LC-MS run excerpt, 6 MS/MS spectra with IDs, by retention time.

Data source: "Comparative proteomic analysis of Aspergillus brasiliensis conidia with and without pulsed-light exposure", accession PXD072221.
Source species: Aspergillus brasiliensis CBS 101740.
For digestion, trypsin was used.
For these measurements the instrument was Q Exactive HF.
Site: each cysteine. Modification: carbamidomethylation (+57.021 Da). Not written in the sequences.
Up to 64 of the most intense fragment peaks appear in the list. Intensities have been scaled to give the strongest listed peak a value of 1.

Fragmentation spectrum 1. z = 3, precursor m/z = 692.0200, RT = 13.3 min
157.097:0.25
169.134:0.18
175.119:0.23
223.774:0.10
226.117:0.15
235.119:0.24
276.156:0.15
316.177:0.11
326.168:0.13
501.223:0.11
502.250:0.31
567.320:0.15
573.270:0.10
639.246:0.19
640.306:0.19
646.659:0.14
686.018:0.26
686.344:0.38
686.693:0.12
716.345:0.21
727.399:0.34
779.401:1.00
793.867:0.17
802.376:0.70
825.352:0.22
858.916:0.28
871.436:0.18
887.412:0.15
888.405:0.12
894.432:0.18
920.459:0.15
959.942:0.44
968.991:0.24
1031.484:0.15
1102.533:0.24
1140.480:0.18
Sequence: HPVELAEEEANKPKPEEK (0.90)
Matched intensity: 28%
Source protein: Calnexin (ASPBRDRAFT_27695, A0A1L9USY7)
Identified fragments: {"b2": 235.119, "y2": 276.156, "b3-H2O": 316.177, "y4": 502.250, "prec-H2O 3+": 686.018, "prec-NH3 3+": 686.344, "y6": 727.399, "b8-H2O": 887.412, "y16 2+": 920.459, "y17 2+": 968.991}

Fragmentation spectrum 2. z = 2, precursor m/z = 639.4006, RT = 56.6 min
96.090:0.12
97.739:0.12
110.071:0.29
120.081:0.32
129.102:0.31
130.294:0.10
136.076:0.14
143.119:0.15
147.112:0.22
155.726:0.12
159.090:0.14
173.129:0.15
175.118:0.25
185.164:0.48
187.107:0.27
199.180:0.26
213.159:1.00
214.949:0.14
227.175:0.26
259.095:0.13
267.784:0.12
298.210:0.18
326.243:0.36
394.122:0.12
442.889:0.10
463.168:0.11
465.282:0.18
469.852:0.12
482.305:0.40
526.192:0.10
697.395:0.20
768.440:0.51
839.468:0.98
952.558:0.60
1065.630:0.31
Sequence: LVIIAANTPPLR (0.99)
Matched intensity: 64%
Source protein: Ribosomal protein eL8/eL30/eS12/Gadd45 domain-containing protein (ASPBRDRAFT_186548, A0A1L9U6N6)
Identified fragments: {"y1": 175.118, "a2": 185.164, "int. II-CO": 199.180, "b2": 213.159, "int. II": 227.175, "int. IIA": 298.210, "b3": 326.243, "y4-NH3": 465.282, "y4": 482.305, "y6": 697.395, "y7": 768.440, "y8": 839.468, "y9": 952.558, "y10": 1065.630}

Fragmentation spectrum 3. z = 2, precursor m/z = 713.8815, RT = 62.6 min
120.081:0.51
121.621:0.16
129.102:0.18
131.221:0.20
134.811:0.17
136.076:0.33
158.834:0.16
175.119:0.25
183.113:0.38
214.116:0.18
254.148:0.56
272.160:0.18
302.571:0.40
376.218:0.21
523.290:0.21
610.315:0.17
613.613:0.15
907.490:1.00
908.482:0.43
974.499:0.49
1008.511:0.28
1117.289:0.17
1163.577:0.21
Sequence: LSAFTPSLSFTQK (0.90)
Matched intensity: 49%
Source protein: Non-repetitive nucleoporin (ASPBRDRAFT_29283, A0A1L9UL06)
Identified fragments: {"imm. F": 120.081, "y1-H2O": 129.102, "b2-H2O": 183.113, "b3-H2O": 254.148, "b3": 272.160, "y3": 376.218, "y4": 523.290, "y5": 610.315, "y8": 907.490}

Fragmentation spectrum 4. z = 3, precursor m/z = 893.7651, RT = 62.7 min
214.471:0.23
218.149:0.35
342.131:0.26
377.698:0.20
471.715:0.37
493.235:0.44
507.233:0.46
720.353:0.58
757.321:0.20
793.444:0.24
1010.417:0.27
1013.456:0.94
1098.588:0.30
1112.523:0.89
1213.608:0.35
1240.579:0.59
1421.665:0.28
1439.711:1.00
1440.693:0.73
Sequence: VCGFVHGANAVQPEDGTFAEYIVAK (0.90)
Matched intensity: 73%
Source protein: Enoyl reductase (ER) domain-containing protein (ASPBRDRAFT_45465, A0A1L9UES5)
Identified fragments: {"y2": 218.149, "int. PED": 342.131, "b9 2+": 471.715, "b10 2+": 507.233, "y13 2+": 720.353, "y7": 793.444, "b10": 1013.456, "y10": 1098.588, "b11": 1112.523, "y11": 1213.608, "b12": 1240.579, "y13": 1439.711}

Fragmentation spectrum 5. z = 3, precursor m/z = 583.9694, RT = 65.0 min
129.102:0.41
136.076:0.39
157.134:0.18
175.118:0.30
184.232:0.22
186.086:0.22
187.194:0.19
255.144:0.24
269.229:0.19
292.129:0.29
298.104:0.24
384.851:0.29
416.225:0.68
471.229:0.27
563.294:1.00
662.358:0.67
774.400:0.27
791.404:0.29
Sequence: QQYQLLGQEVFGSPR (0.90)
Matched intensity: 69%
Source protein: PNPLA domain-containing protein (ASPBRDRAFT_675270, A0A1L9UKX2)
Identified fragments: {"imm. Y": 136.076, "y1": 175.118, "int. GQ": 186.086, "y2-NH3": 255.144, "int. QY": 292.129, "y4": 416.225, "y5": 563.294, "y6": 662.358, "b6": 774.400, "y7": 791.404}

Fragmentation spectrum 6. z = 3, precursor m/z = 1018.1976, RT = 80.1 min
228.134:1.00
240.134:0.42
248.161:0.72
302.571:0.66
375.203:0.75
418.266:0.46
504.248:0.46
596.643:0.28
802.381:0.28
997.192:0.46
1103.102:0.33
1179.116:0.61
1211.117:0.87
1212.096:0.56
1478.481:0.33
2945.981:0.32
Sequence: NLFEKPIEIDSIFEKDEM[Oxidation]IDVIAVTK (0.90)
Matched intensity: 57%
Source protein: Large ribosomal subunit protein uL3 (ASPBRDRAFT_192519, A0A1L9UXM0)
Identified fragments: {"b2": 228.134, "y2": 248.161, "b3": 375.203, "y4": 418.266, "b4": 504.248, "y21 2+": 1211.117, "b20 2+": 1212.096}